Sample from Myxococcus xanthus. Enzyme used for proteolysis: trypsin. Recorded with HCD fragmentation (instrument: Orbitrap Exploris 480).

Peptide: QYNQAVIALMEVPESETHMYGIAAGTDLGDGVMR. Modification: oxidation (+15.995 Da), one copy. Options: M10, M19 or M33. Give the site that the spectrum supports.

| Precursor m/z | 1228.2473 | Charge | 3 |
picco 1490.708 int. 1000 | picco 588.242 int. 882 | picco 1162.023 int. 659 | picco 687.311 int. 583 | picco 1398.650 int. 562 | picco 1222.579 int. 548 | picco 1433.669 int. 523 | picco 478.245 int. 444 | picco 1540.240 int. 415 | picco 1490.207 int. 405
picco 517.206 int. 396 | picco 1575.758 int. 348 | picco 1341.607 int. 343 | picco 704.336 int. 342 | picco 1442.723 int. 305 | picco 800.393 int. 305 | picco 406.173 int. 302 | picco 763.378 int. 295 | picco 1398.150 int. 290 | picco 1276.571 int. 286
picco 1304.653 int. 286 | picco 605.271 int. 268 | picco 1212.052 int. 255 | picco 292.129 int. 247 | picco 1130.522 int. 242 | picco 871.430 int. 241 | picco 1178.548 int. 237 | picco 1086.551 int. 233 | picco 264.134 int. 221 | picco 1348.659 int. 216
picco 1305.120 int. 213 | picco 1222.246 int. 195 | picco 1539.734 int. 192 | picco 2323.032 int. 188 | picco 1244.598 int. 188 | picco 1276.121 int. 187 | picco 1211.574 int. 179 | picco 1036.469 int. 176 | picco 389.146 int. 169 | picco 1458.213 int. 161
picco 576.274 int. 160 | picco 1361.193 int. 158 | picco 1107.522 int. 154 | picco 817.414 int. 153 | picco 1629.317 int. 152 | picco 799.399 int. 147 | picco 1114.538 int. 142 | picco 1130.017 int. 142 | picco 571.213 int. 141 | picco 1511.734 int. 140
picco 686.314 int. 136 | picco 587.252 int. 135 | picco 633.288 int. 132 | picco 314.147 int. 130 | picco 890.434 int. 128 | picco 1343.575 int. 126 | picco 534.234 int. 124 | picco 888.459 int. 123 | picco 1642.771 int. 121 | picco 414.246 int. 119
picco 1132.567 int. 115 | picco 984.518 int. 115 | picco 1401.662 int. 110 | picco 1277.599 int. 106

M33 bears the modification, and the peptide is QYNQAVIALMEVPESETHMYGIAAGTDLGDGVM[Oxidation]R. The fragment evidence, y4 at 478.245, y7 at 763.378 and y12 at 1178.548, agrees with M33 but not with M19. The evidence from y4 at 478.245, y7 at 763.378 and y22++ at 1162.023 fits M33 and not M10.

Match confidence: almost certain, 99%
Marked peaks:
y4	478.245
y7	763.378
y10	1036.469
y11	1107.522
y12	1178.548
y14	1348.659
y15	1511.734
y16	1642.771
y22	2323.032
y22++	1162.023
y23++	1211.574
y25++	1341.607
y26++	1398.150
y27++	1433.669
y28++	1490.207
y29++	1539.734
b2	292.129
b3	406.173
b4	534.234
b5	605.271
b6	704.336
b7	817.414
b8	888.459
b10	1132.567
y4-CH4SO	414.246
y22-CH4SO++	1130.017
y27-CH4SO++	1401.662
b3-NH3	389.146
b4-NH3	517.206
b5-H2O	587.252
b5-NH3	588.242
b6-H2O	686.314
b6-NH3	687.311
b7-H2O	799.399
b7-NH3	800.393
b8-NH3	871.430
b9-NH3	984.518
b11-NH3	1244.598
a2	264.134
precursor-H2O+++	1222.246
precursor-NH3+++	1222.579
NQA internal	314.147
y22-CH4SO++ M+1	1130.522
y26++ M+1	1398.650
y28++ M+1	1490.708
y29++ M+1	1540.240